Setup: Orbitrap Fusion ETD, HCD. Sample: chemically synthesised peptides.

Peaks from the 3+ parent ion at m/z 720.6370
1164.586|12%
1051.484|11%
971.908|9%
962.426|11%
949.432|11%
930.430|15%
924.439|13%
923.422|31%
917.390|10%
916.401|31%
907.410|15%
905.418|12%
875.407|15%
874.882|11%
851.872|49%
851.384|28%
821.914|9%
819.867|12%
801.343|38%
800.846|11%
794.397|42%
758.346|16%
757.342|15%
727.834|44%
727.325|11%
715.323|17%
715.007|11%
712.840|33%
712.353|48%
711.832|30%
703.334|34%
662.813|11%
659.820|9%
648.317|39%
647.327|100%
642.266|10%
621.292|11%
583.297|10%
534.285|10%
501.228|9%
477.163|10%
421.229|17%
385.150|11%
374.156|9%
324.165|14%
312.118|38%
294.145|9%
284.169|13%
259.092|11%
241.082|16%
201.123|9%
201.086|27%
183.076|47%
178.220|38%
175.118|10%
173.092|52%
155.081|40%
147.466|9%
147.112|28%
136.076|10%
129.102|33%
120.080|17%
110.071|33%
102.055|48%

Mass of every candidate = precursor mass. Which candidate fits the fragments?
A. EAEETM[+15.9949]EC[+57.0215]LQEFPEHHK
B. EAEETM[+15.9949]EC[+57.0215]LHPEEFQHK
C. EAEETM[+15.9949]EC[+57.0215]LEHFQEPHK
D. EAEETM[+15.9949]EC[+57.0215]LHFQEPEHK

(A)

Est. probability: 99%
Identified fragments:
ion	m/z
y5	647.327
a2	173.092
y13(2+) M+1	851.872
a1	102.055
b2-H2O	183.076
y6	794.397
b3-H2O	312.118
y1-H2O	129.102
H immonium	110.071
y7	923.422
y1	147.112
y13(2+)	851.384
b2	201.086
F immonium	120.080
y3	421.229
internal EE-H2O	241.082
y5(2+)	324.165
y7 M+1	924.439
y2	284.169
y7-H2O	905.418
y9	1164.586
y12(2+)	800.846
y11(2+)	727.325
internal EE	259.092
y8	1051.484
y10(2+)	662.813
y15-NH3(2+)	971.908